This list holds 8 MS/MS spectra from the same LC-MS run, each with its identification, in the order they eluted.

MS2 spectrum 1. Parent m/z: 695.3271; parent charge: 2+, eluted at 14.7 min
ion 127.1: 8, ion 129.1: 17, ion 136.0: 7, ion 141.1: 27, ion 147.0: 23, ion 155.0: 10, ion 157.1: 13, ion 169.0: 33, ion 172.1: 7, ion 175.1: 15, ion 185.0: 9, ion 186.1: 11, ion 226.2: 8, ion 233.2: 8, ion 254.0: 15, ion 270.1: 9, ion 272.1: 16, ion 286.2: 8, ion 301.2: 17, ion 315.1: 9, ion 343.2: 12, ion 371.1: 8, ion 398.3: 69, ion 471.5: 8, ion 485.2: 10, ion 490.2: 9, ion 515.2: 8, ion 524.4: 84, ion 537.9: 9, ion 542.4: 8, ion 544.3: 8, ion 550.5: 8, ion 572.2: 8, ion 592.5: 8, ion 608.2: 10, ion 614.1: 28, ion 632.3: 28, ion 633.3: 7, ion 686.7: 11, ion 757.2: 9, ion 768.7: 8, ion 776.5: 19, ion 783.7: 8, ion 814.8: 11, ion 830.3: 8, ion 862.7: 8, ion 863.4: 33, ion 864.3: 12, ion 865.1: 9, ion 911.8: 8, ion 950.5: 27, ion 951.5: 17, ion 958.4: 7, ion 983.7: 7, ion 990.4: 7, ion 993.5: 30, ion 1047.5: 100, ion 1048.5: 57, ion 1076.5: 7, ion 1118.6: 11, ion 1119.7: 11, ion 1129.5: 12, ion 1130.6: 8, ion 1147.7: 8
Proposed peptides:
- SSPAPSSGSPC[Carbamidomethyl]LSR (prob. 99%)
Fragment ions:
ion	m/z
a2	147.0
b2-H2O or y1-H2O	157.1
b2 or y1	175.1
b3	272.1
a4	315.1
b4	343.2
y10(2+)	524.4
y5	632.3
y5 iso1	633.3
y7	776.5
y8	863.4
y8 iso1	864.3
y9	950.5
y9 iso1	951.5
y10	1047.5
y10 iso1	1048.5
y11	1118.6

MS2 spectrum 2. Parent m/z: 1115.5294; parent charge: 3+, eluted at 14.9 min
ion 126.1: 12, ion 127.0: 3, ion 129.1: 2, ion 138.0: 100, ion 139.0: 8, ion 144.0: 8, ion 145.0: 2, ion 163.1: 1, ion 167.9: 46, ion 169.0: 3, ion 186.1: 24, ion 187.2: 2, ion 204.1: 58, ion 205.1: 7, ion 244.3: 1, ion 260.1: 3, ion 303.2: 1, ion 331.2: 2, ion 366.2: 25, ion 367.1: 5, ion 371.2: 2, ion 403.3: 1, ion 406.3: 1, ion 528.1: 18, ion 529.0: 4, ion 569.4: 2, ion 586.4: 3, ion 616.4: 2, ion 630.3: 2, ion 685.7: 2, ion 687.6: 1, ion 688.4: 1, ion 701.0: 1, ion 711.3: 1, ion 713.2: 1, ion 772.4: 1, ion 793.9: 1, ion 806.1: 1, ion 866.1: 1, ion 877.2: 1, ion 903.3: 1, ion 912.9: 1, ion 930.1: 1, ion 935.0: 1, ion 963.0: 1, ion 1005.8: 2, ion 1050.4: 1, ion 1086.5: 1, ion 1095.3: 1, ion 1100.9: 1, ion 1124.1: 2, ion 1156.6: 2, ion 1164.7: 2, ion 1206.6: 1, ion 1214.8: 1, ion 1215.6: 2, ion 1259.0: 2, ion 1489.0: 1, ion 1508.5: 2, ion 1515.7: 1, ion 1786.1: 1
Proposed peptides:
- SDGAPASDSKPSSTEAAPSSKETPAATEAPSSTPK (prob. 90%)
Fragment ions:
ion	m/z
b2-NH3	186.1
b3	260.1
b4	331.2
b7	586.4
y6	616.4
y31(3+)	1005.8

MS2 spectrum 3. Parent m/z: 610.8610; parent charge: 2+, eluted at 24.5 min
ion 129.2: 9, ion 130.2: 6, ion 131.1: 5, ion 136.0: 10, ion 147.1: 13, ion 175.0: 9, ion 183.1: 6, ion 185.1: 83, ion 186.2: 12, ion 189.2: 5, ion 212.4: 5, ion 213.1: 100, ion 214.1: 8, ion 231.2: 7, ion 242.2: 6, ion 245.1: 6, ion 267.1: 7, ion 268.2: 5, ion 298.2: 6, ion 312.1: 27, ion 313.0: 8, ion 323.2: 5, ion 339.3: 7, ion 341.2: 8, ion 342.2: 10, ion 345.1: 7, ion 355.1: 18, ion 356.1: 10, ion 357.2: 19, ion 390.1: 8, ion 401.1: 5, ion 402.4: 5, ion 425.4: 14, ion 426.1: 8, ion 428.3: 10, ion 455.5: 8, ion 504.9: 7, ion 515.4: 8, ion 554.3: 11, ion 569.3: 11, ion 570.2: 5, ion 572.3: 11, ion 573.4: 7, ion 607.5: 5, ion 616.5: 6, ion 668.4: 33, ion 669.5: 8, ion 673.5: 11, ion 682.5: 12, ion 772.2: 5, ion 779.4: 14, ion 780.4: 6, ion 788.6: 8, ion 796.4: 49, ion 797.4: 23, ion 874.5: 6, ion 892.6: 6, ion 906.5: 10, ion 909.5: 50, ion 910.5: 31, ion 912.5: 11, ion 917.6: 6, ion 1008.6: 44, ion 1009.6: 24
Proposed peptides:
- VLVIQNEHIR (prob. 99%)
Fragment ions:
ion	m/z
y1	175.0
a2	185.1
b2	213.1
b3	312.1
b4 or y3	425.4
y8(2+)	504.9
y4	554.3
y5	668.4
y5 iso1	669.5
b7-NH3 or y6-NH3	779.4
y6	796.4
y6 iso1	797.4
y7	909.5
y7 iso1	910.5
y8	1008.6
y8 iso1	1009.6

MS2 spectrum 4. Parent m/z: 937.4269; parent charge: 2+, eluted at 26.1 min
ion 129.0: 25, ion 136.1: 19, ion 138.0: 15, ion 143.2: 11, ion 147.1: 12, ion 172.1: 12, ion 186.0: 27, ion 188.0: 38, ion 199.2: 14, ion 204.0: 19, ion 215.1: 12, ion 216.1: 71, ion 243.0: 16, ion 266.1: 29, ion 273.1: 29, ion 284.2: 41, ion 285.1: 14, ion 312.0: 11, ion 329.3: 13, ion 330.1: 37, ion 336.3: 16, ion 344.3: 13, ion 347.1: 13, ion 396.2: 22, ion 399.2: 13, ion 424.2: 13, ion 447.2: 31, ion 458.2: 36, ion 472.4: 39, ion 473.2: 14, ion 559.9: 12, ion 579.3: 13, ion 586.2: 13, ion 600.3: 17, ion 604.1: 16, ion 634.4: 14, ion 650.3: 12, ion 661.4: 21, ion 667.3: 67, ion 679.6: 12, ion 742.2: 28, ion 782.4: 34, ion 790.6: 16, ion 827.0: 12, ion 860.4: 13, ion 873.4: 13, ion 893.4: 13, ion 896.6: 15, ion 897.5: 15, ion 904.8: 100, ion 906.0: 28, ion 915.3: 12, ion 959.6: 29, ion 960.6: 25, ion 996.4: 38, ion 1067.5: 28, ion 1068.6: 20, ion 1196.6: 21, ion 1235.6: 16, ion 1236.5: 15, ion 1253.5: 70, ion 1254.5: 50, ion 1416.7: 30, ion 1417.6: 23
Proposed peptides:
- NTGGQYGEATIDGYYHK (prob. 99%)
Fragment ions:
ion	m/z
y1-H2O	129.0
imm. Y	136.1
y1	147.1
a2	188.0
b2-NH3	199.2
b2	216.1
b3	273.1
y2	284.2
b4	330.1
y3	447.2
b5	458.2
b6-NH3	604.1
a7 or y5-NH3	650.3
b7-NH3	661.4
y5	667.3
y6	782.4
b9-H2O	860.4
y8	996.4
y9	1067.5
y9 iso1	1068.6
y10	1196.6
y11-H2O	1235.6
y11-H2O iso1	1236.5
y11	1253.5
y11 iso1	1254.5
y12	1416.7
y12 iso1	1417.6

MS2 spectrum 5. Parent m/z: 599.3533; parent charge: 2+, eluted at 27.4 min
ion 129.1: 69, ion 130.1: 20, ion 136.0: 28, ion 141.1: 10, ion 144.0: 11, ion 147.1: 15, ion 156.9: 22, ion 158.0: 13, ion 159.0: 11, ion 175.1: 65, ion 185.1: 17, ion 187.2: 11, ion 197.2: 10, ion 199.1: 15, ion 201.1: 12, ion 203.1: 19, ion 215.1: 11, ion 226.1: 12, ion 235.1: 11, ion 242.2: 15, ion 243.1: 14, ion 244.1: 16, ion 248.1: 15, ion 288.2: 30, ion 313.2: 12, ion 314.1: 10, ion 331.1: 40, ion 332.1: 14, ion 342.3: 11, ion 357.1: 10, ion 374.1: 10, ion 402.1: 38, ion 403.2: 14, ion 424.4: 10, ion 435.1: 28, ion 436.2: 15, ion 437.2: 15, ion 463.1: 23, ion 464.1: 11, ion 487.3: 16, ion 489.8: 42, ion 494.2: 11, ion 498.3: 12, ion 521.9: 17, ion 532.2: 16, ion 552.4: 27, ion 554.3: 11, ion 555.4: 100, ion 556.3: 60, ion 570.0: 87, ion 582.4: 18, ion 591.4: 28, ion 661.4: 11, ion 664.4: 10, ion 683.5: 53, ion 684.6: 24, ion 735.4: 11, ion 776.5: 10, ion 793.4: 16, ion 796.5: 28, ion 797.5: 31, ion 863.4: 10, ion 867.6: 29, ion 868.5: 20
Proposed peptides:
- SDQALKPLGLR (prob. 99%)
Fragment ions:
ion	m/z
y1 or a2	175.1
b2-H2O	185.1
b2	203.1
y2	288.2
b3	331.1
y6(2+)	342.3
a4	374.1
b4	402.1
b4 iso1	403.2
y9(2+) or b5-NH3	498.3
y5	555.4
y6	683.5
y6 iso1	684.6
y7	796.5
y8	867.6
y8 iso1	868.5

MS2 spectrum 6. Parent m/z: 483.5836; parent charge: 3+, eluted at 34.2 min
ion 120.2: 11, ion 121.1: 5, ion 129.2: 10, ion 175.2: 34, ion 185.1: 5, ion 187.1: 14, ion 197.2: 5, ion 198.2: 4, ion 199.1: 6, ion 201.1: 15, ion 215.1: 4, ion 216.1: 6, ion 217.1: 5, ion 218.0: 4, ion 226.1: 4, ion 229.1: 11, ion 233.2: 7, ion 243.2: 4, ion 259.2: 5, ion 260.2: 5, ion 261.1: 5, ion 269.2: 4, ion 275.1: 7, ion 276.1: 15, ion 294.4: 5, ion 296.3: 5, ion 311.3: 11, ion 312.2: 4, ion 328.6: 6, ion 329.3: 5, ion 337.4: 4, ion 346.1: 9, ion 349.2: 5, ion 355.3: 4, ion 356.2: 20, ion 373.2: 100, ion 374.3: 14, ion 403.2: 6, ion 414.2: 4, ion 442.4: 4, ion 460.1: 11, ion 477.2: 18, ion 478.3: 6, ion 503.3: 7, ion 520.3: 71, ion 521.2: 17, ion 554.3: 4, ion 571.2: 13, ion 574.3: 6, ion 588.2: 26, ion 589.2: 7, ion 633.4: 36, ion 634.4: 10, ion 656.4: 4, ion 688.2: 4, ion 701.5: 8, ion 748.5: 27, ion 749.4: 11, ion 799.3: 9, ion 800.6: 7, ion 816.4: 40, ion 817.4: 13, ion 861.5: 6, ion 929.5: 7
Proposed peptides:
- KNC[Carbamidomethyl]GQLDIFPTR (prob. 99%)
Fragment ions:
ion	m/z
imm. F	120.2
y1	175.2
y3(2+)	187.1
a2	215.1
b2-NH3	226.1
b2	243.2
y2	276.1
y3-H2O	355.3
y3-NH3	356.2
y3	373.2
y3 iso1	374.3
b3	403.2
b4	460.1
y4	520.3
y4 iso1	521.2
b5-NH3	571.2
b5	588.2
b5 iso1	589.2
y5	633.4
y5 iso1	634.4
b6	701.5
y6	748.5
y6 iso1	749.4
b7-NH3	799.3
b7	816.4
b7 iso1	817.4
y7	861.5
b8	929.5

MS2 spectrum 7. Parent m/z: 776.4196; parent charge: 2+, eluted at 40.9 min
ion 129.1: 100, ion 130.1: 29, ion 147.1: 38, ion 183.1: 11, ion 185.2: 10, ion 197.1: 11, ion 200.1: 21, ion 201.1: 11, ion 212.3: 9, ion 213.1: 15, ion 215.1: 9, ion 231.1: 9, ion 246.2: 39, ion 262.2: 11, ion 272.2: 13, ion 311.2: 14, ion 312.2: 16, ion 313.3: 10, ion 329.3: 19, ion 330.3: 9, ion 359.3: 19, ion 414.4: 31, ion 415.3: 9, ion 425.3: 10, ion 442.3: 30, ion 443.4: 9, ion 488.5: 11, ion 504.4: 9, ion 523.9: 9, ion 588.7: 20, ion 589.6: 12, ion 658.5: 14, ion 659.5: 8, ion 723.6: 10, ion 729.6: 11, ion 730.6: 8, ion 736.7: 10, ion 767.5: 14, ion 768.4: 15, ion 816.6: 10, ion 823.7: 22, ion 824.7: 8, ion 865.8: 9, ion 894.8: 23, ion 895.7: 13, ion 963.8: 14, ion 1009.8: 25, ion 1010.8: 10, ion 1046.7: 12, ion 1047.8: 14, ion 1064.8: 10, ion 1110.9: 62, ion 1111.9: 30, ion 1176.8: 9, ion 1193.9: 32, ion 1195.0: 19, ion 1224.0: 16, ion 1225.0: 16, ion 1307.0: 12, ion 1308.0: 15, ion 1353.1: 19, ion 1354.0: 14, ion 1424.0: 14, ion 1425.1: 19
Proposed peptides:
- KAEITDASFTEIVK (prob. 99%)
Fragment ions:
ion	m/z
y1	147.1
y2	246.2
b3-NH3	312.2
b3	329.3
y3	359.3
a4	414.4
b4-NH3	425.3
b4	442.3
b4 iso1	443.4
y4	488.5
b6	658.5
b7	729.6
y6	736.7
parent-H2O(2+)	767.5
b8	816.6
y7	823.7
y7 iso1	824.7
y8	894.8
y8 iso1	895.7
b9	963.8
y9	1009.8
y9 iso1	1010.8
b10-H2O	1046.7
b10-NH3	1047.8
b10	1064.8
y10	1110.9
y10 iso1	1111.9
b11-NH3	1176.8
b11	1193.9
b11 iso1	1195.0
y11	1224.0
y11 iso1	1225.0
b12	1307.0
y12	1353.1
y12 iso1	1354.0
y13	1424.0

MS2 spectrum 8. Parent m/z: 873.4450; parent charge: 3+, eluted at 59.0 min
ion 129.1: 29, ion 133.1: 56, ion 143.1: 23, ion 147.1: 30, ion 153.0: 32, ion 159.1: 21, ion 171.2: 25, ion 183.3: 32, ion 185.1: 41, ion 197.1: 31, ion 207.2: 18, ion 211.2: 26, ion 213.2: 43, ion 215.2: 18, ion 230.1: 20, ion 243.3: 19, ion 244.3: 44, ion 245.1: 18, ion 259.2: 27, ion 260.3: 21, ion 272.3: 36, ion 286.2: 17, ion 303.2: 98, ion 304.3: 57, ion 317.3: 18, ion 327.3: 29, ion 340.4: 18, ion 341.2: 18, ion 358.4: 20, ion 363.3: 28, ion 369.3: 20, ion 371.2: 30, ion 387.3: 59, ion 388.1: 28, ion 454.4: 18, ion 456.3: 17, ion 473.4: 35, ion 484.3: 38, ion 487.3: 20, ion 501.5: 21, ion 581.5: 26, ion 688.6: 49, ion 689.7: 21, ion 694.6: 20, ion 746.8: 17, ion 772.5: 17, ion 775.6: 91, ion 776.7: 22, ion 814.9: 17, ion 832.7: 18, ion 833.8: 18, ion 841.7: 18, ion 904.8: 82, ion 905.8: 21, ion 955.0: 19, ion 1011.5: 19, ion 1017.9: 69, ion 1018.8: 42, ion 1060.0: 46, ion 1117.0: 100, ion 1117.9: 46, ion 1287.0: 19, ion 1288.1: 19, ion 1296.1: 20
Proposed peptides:
- TGIDNPIFDTEEGIVLESPHHAVK (prob. 99%)
Fragment ions:
ion	m/z
y1	147.1
a3	244.3
b3	272.3
y3	317.3
b4-H2O	369.3
b4	387.3
y4	454.4
b5-NH3	484.3
b5	501.5
b6-NH3	581.5
y6	688.6
y6 iso1	689.7
b7-NH3	694.6
y7	775.6
y7 iso1	776.7
y8	904.8
y8 iso1	905.8
y17(2+)	955.0
y9	1017.9
y9 iso1	1018.8
y19(2+)	1060.0
y20(2+) or y10	1117.0
y12	1287.0
y12 iso1	1288.1

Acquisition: Sampled organism(s): Sus scrofa domesticus. The peptides result from digestion with trypsin. The instrument was Orbitrap Fusion, and the fragmentation method was HCD. The fragment scans are low resolution (about ±0.5 m/z).